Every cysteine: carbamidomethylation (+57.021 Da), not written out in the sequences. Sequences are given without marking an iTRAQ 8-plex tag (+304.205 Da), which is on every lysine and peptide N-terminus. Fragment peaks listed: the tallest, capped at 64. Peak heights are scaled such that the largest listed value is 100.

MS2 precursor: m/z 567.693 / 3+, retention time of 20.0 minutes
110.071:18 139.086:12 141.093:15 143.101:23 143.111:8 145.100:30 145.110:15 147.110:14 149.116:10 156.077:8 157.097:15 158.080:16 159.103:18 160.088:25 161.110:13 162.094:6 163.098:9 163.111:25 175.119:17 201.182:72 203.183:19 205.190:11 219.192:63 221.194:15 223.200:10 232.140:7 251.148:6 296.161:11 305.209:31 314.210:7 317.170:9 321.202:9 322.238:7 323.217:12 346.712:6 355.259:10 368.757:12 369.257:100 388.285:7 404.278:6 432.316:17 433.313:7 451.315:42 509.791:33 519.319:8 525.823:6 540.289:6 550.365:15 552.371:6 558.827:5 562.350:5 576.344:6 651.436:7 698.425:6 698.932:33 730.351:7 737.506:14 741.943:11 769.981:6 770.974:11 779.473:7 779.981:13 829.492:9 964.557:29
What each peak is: cleaved tag = 305.209, b1 2+ = 369.257, y1 = 451.315, b4 2+ = 525.823, b5 2+ = 576.344, y3 = 651.436, b1 = 737.506, y6 = 964.557
Rank 1: KPSETVK 0.85; or something else 0.15
Formula: C55[13C]21H133N18[15N]3O21 | Matched intensity: 23% | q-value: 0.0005 | From protein: Aminopeptidase (C7M84_007121, A0A3R7P3F9) | Location: 505-511 | Species: Penaeus vannamei | Precursor neutral mass: 1700.057 Da

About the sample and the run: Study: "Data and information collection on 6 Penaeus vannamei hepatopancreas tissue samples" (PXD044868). In terms of species, the sample is from Penaeus vannamei. Experimental condition: material: hepatopancreas; treatment: white spot syndrome virus infection; time: 12 h post infection. The digesting enzyme was trypsin. Source instrument: Q Exactive HF.